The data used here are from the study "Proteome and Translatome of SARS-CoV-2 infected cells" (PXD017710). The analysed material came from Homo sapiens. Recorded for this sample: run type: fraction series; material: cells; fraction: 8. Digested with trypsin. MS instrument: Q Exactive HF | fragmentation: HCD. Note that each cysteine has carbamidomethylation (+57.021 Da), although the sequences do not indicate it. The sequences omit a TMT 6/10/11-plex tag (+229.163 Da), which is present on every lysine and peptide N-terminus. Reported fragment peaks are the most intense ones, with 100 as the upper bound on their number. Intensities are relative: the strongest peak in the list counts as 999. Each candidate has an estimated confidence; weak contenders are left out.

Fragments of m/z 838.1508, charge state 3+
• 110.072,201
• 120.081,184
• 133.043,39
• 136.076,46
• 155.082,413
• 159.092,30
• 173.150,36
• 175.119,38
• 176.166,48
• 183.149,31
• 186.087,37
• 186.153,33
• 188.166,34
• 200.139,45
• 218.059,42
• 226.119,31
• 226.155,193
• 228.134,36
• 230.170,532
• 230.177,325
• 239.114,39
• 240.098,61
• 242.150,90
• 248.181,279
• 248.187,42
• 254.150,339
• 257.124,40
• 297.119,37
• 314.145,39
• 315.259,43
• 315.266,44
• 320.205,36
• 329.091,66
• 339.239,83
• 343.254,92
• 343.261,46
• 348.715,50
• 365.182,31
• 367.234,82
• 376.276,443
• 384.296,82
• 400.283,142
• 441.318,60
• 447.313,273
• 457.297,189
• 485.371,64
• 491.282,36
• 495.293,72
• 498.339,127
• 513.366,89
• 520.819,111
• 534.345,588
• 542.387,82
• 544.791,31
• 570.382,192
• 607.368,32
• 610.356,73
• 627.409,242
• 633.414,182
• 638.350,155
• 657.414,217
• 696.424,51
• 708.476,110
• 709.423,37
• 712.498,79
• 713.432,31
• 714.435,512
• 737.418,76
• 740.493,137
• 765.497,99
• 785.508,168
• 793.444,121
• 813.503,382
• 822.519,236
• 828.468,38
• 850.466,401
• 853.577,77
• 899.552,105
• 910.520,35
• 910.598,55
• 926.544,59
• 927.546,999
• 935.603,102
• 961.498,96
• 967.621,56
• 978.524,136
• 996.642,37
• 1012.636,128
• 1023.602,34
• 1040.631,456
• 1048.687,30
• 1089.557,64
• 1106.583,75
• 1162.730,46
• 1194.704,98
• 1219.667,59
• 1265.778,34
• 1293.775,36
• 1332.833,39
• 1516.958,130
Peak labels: 133.043 imm(C(cam)), 155.082 internal-PG, 186.087 internal-QG, 200.139 internal-NL-CO, 218.059 internal-GC, 228.134 internal-NL, 230.170 whole tag, 242.150 internal-LQ, 254.150 internal-PGV, 257.124 internal-QQ, 314.145 internal-QQG, 315.259 a_1, 343.254 b_1, 367.234 internal-LPGV, 376.276 y_1, 447.313 y_2, 457.297 b_2, 495.293 internal-PGVLQ, 534.345 y_3, 542.387 a_3, 544.791 y_8-H2O^2+, 570.382 b_3, 633.414 y_4, 657.414 b_4, 696.424 b_5-H2O, 714.435 b_5, 785.508 a_6, 793.444 y_5, 813.503 b_6, 850.466 y_6, 899.552 a_7, 910.520 b_7-NH3, 927.546 b_7, 961.498 y_7-NH3, 978.524 y_7, 1012.636 a_8, 1023.602 b_8-NH3, 1040.631 b_8, 1089.557 y_8-NH3, 1106.583 y_8, 1194.704 b_10, 1219.667 y_9, 1265.778 a_11, 1293.775 b_11
Peptide call: LNLSGVNLPGVLQQGCVSAK
Certainty: very high, 99%
Calculated mass: 2511.4249 Da; Mass error: +2.3 ppm; Explained intensity: 63%; Bond coverage: 18 of 19; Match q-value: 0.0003; Taxon: Homo sapiens; Residues the ladder does not order: P9-G10